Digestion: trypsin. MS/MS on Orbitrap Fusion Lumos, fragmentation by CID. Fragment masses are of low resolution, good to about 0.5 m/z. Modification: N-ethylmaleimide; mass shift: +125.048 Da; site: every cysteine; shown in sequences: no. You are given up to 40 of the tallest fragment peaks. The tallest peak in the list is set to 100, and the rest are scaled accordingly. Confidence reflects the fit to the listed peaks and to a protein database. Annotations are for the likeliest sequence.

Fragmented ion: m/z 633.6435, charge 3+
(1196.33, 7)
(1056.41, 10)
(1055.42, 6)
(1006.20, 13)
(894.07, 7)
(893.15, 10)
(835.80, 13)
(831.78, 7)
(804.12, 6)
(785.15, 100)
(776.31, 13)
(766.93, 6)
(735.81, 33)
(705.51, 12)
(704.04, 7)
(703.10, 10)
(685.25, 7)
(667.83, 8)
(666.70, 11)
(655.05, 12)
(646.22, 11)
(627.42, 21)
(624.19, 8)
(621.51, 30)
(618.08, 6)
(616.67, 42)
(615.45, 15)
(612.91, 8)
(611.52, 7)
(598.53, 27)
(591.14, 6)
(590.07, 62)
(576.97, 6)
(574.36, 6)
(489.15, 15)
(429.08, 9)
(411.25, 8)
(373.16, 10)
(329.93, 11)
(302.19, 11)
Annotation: [(785.15, "y15^2 or b14^2"), (590.07, "y6"), (616.67, "y12^2"), (735.81, "y14^2"), (598.53, "b10^2"), (627.42, "prec-H2O^3"), (489.15, "y5"), (1006.20, "y10"), (835.80, "y16^2"), (655.05, "b11^2"), (705.51, "b12^2"), (329.93, "b2"), (646.22, "b11-H2O^2"), (893.15, "b7"), (703.10, "y7"), (429.08, "b3"), (894.07, "b7 isotope"), (1196.33, "b10"), (591.14, "y6 isotope"), (804.12, "y8")]
Assignment: CTVTHPESDTLTGTIAK
ID confidence: near certain
Modified residues: only the fixed ones
Elemental formula: C80H131N21O30S
Monoisotopic mass: 1897.9091 Da
Explained intensity: 69%
Bond coverage: 9 of 16
Order taken from the database: T4-H5, P6-E7, S8-D9, G13-K17